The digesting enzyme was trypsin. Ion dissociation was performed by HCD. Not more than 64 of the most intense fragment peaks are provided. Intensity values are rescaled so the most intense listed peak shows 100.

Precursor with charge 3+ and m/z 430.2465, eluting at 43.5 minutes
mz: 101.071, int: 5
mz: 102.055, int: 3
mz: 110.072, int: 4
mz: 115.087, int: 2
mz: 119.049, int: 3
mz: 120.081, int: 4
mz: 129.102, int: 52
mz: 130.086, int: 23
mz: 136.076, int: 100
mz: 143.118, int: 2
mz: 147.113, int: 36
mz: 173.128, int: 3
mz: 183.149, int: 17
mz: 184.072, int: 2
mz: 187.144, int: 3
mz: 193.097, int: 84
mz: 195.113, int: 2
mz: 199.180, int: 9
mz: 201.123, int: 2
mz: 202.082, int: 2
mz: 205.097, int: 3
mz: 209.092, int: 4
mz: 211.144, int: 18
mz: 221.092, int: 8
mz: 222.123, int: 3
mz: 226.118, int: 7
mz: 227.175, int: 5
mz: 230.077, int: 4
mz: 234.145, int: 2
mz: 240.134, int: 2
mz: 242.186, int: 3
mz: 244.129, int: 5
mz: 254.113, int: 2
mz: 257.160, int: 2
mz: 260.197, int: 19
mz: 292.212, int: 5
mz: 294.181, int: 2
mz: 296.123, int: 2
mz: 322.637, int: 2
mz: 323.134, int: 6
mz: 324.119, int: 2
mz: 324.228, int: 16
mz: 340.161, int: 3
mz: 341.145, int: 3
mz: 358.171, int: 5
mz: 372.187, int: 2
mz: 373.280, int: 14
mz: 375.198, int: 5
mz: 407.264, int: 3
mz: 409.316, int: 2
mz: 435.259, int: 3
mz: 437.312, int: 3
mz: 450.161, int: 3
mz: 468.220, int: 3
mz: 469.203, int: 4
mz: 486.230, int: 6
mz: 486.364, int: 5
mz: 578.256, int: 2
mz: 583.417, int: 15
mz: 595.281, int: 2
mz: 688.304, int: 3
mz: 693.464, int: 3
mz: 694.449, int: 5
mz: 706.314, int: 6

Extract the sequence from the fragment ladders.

At charge 3+, a precursor m/z of 430.2465 gives a neutral mass of 1287.718 Da.

In the y series, reading runs from the C-terminus and begins at water plus a proton (19.018):
y1 147.113: +128.095 = K
y2 260.197: +113.084 = L/I
y3 373.280: +113.083 = L/I
y4 486.364: +113.084 = L/I
y5 583.417: +97.053 = P
The whole peptide (MH+) lies 705.31 above the last y ion, matching a gap (residues unknown)

From a start of one proton (1.007), the b ions read from the N-terminal end:
b2 221.092: +220.085 = a mass that would fit G + Y
b4 450.161: +229.069 = a mass that would fit D + N
b5 578.256: +128.095 = K
b6 706.314: +128.058 = Q

Together the steps give [220.085 Da][229.069 Da]KQPLLLK, with each open stretch written as its mass. L stands for leucine or isoleucine, which have the same mass.

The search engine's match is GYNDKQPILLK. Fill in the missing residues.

GY accounts for the 220.085 gap (calc. 220.085).
ND accounts for the 229.069 gap (calc. 229.070).
The peptide's calculated mass is 1287.719 Da.

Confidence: 0.99
Fragment matches:
- 147.113: y1
- 260.197: y2
- 373.280: y3
- 187.144: y3^2
- 486.364: y4
- 583.417: y5
- 292.212: y5^2
- 221.092: b2
- 450.161: b4
- 578.256: b5
- 706.314: b6
- 129.102: y1-18
- 130.086: y1-17
- 242.186: y2-18
- 694.449: y6-17
- 688.304: b6-18
- 193.097: a2
- 183.149: PI-28 internal
- 199.180: IL-28 internal
- 202.082: ND-28 internal
- 211.144: PI internal
- 226.118: QP internal
- 227.175: IL internal
- 230.077: ND internal
- 244.129: DK internal
- 257.160: KQ internal
- 324.228: PIL internal
- 358.171: NDK internal
- 372.187: DKQ internal
- 437.312: PILL internal
- 486.230: NDKQ internal
- 101.071: imm. Q
- 136.076: imm. Y